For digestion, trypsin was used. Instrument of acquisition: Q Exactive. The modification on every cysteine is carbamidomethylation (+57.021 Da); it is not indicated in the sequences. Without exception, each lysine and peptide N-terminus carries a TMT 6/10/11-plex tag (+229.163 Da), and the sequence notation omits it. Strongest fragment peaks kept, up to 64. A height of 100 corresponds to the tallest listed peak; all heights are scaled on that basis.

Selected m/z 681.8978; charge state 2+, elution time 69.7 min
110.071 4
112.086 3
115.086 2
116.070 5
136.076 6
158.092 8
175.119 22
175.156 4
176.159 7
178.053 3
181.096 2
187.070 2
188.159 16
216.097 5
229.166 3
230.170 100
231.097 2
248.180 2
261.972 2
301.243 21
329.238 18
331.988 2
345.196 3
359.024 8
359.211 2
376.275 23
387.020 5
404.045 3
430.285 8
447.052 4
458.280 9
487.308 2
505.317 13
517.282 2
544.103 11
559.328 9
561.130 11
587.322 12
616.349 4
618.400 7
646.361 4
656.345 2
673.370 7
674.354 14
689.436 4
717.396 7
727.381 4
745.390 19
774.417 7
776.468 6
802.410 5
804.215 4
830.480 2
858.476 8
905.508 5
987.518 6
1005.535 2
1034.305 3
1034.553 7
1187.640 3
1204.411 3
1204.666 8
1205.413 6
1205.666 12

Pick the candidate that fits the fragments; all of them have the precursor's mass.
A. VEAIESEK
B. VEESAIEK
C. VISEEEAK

B

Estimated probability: 0.99
Fragment assignments:
ion	m/z
cleaved tag	230.170
a1+	301.243
b1+	329.238
y1+	376.275
a2+	430.285
b2+	458.280
y2-H2O+	487.308
y2+	505.317
a3+	559.328
b3+	587.322
y3+	618.400
a4+	646.361
b4-H2O+	656.345
b4+	674.354
y4+	689.436
a5+	717.396
b5-H2O+	727.381
b5+	745.390
y5+	776.468
a6+	830.480
b6+	858.476
y6+	905.508
b7+	987.518
y7+	1034.553